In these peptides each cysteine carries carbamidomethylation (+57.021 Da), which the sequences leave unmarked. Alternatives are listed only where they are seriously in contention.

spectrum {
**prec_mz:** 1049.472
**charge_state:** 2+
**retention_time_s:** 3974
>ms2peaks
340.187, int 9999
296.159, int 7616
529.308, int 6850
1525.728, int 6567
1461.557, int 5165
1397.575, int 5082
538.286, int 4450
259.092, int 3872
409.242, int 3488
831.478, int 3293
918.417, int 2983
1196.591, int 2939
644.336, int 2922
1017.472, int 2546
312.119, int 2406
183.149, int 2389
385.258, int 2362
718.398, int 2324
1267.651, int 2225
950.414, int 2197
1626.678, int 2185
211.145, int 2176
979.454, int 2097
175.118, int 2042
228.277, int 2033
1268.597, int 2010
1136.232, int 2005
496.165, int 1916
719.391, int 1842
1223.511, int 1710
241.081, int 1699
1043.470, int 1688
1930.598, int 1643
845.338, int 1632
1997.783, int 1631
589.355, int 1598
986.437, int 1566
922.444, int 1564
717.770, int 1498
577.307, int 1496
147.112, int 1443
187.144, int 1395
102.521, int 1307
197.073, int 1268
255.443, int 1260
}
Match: (fo)-GLPLEVSSEDHM(ox)DDGSPIR - 0.90
Modifications: formylation on the N-terminus and oxidation on M12 | Monoisotopic mass: 2096.9321 Da | Matched intensity: 44% | Observed mass: 2096.929 Da | Order not shown by the fragments: G1-L2, V6-D10, H11-D13, P17-I18
Explained peaks:
mz,ion
340.187,int(PLE)
296.159,b3
529.308,y5
538.286,b5
409.242,b4
918.417,y17-CH4SO^2
644.336,y6
1017.472,precursor-CH4SO^2
385.258,y3
950.414,y17^2
1626.678,b15
979.454,y9-CH4SO
175.118,y1
1043.470,y9
922.444,b9-H2O

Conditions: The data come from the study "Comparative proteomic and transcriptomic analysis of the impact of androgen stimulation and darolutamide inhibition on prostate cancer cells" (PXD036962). The sample originates from Homo sapiens. Recorded for this sample: strain: VCaP; material: prostate cancer cell line. Digestion of the proteins employed trypsin. Mass spectrometer: Q Exactive Plus. Fragmentation method: HCD.